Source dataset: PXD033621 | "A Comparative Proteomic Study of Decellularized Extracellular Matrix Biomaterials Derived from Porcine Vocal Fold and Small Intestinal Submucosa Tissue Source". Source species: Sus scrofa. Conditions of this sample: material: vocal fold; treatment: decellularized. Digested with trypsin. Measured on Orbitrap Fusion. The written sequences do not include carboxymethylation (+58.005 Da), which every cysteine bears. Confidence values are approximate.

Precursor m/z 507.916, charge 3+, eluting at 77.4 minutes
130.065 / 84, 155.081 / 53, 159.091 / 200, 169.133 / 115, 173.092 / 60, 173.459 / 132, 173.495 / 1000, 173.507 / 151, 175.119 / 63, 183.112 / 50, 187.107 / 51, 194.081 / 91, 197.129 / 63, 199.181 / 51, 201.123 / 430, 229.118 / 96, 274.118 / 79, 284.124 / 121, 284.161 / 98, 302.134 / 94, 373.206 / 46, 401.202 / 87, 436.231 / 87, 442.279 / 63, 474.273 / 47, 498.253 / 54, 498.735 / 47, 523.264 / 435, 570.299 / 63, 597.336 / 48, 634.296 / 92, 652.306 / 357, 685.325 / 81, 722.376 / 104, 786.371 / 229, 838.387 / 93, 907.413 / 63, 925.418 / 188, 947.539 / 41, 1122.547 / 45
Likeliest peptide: ATEVPVSWESFNR
P(correct): 0.99
Mods: none
Monoisotopic mass: 1520.7260 Da
Bonds covered: 10 of 12
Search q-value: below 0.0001
Peak annotations:
ion	m/z
b2-H2O	155.081
immonium W	159.091
b2	173.092
y1	175.119
b3-H2O	284.124
PVS internal	284.161
b3	302.134
a4	373.206
b4	401.202
y3	436.231
b5	498.253
y4	523.264
y5-H2O	634.296
y5	652.306
y6	838.387
y7-H2O	907.413
y7	925.418